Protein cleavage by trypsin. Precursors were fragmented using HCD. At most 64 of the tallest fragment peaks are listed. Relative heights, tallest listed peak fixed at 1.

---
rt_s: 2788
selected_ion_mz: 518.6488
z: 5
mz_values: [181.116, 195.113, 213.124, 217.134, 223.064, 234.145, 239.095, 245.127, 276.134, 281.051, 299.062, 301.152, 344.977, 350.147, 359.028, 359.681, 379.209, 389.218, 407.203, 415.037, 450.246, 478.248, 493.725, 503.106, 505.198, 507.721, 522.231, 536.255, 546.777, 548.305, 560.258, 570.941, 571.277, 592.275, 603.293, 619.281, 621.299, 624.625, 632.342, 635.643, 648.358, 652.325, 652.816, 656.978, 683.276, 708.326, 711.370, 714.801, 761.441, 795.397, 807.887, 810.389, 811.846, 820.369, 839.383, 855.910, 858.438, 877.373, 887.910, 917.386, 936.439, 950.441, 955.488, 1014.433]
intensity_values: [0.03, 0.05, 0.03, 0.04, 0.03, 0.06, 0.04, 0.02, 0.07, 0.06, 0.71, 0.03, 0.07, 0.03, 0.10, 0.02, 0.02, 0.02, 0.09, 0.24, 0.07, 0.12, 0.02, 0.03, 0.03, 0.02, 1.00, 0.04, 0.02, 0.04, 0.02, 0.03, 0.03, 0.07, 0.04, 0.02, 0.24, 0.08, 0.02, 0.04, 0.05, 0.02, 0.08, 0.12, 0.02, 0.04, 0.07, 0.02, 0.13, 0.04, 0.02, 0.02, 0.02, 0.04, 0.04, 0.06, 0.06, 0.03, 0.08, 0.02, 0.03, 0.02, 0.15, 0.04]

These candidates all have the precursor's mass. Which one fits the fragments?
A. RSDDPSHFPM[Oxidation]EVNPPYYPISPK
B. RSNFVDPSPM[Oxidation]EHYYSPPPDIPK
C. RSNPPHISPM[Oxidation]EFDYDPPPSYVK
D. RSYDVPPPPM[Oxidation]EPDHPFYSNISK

Choice D, RSYDVPPPPM[Oxidation]EPDHPFYSNISK. A count of matched b and y ions gives 0 for A, 0 for B, 0 for C and 18 for D.

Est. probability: 99%
Labelled peaks: 195.11 int PP | 217.13 int PF-CO | 234.15 y2 | 245.13 int PF | 350.15 int PDH | 359.68 b6^2 | 379.21 a3 | 389.22 int PPPP | 407.20 b3 | 478.25 y8^2 | 522.23 b4 | 536.26 int PPPPM[Oxidation] | 546.78 y9^2 | 548.31 y5 | 592.28 y15^3 | 603.29 b5-H2O | 621.30 b5 | 624.63 y16^3 | 652.82 y11^2 | 656.98 y17^3 | 711.37 y6 | 839.38 y14^2 | 855.91 y15-CH4SO^2 | 858.44 y7 | 887.91 y15^2 | 936.44 y16^2 | 955.49 y8